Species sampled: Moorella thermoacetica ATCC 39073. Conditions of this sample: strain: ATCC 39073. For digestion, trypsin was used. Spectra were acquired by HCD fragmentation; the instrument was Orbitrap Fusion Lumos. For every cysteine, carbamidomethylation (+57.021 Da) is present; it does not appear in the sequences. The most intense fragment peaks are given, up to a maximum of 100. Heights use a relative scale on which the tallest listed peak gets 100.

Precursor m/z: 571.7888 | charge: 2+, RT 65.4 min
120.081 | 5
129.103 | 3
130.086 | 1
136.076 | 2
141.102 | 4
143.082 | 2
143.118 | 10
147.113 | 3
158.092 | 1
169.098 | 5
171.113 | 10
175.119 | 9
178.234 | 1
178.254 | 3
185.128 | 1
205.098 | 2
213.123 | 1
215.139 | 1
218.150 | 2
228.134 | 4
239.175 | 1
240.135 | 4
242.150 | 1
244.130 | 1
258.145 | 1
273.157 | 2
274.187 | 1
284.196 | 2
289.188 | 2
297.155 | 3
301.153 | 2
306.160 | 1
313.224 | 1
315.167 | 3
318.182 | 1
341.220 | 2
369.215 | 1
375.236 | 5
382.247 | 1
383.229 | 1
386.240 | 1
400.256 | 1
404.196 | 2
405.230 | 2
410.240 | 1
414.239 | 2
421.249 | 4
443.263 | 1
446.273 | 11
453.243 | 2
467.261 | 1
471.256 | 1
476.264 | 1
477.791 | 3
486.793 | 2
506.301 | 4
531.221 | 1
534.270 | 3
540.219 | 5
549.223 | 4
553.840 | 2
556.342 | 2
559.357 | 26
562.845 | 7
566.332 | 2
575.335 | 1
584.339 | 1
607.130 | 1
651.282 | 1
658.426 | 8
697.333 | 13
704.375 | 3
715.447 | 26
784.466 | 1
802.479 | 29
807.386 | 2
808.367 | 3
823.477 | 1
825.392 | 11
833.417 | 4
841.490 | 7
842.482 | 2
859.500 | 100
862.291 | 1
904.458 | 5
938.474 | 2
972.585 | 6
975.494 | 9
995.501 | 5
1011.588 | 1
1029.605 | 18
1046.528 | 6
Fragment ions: 175.119 -> y1 +R | 306.160 -> y2 +M | 405.230 -> y3 +V | 534.270 -> y4 +E | 697.333 -> y5 +Y | 825.392 -> y6 +Q | 938.474 -> y7 +I | 995.501 -> y8 +G | 205.098 -> b2 +FG | 318.182 -> b3 +I | 158.092 -> y1-NH3 | 807.386 -> y6-H2O | 808.367 -> y6-NH3 | 404.196 -> y6-H2O++ | 120.081 -> imm F | 136.076 -> imm Y
Suggested sequence: FGIQYEVMR
Est. probability: 0.90
PTMs: none | Molecular formula: C52H79N13O14S | Explained intensity: 14% | Neutral mass: 1141.563 Da | Order not fixed by the main ion series: none
Further peaks fit a co-eluting peptide: LGIGSGVLATVR [z=2] - 171.113 -> b2 | 274.187 -> y2 | 284.196 -> b3 | 341.220 -> b4 | 375.236 -> y3 | 446.273 -> y4 | 559.357 -> y5 | 584.339 -> b7 | 658.426 -> y6 | 715.447 -> y7 | 802.479 -> y8 | 859.500 -> y9 | 972.585 -> y10 | 1029.605 -> y11